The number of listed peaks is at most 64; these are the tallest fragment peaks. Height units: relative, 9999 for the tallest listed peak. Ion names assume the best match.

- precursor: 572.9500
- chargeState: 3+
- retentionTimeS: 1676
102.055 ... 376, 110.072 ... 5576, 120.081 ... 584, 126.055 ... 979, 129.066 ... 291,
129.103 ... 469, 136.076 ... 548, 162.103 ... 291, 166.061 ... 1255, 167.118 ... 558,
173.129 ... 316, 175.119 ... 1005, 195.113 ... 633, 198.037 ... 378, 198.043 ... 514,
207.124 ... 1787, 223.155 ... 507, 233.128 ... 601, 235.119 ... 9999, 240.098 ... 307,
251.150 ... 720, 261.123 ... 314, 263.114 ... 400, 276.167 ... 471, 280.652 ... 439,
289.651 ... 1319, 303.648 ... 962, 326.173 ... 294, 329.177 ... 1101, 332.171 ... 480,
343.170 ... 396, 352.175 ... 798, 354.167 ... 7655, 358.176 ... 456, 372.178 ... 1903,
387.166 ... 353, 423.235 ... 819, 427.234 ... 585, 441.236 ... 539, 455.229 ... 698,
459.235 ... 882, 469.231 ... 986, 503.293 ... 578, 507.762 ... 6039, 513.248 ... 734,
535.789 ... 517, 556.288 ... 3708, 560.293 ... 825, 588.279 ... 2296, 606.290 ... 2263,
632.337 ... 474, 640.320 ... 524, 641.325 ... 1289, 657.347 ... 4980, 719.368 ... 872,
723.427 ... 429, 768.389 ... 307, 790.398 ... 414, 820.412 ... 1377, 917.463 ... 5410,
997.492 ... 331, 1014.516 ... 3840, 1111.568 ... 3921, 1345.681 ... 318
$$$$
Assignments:
| m/z | ion |
|---|---|
| 110.072 | Imm-H |
| 120.081 | Imm-F |
| 136.076 | Imm-Y |
| 167.118 | internal-PP-CO |
| 175.119 | y1 |
| 195.113 | internal-PP |
| 207.124 | a2 |
| 233.128 | internal-PY-CO |
| 235.119 | b2 |
| 261.123 | internal-PY |
| 276.167 | y2 |
| 280.652 | y4 2+ |
| 303.648 | b5 2+ |
| 329.177 | y5 2+ |
| 332.171 | internal-PHP |
| 343.170 | b6-H2O 2+ |
| 352.175 | b6 2+ |
| 354.167 | b3-H2O |
| 358.176 | internal-PPY |
| 372.178 | b3 |
| 423.235 | y3 |
| 441.236 | a4 |
| 455.229 | internal-PPPY |
| 459.235 | y7 2+ |
| 469.231 | b4 |
| 507.762 | y8 2+ |
| 556.288 | y9 2+ |
| 560.293 | y4 |
| 588.279 | b5-H2O |
| 606.290 | b5 |
| 640.320 | y5-NH3 |
| 657.347 | y5 |
| 790.398 | y13 2+ |
| 820.412 | y6 |
| 917.463 | y7 |
| 997.492 | y8-NH3 |
| 1014.516 | y8 |
| 1111.568 | y9 |
| 1345.681 | y11 |
Top hit: HPHPHPPPYPHFTR (prob. 90%)
Molecular formula: C82H109N25O17
Error: -8.8 ppm
Matched intensity: 84%
Backbone bonds with an ion: 13 of 13
From protein: Scaffold attachment factor B2 (SAFB2, Q14151)
Residues: 938-951
Protein's organism: Homo sapiens
Neutral mass: 1715.828 Da
Residues whose order the peaks leave open: none

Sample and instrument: Biological source: Homo sapiens. Acquired with HCD fragmentation.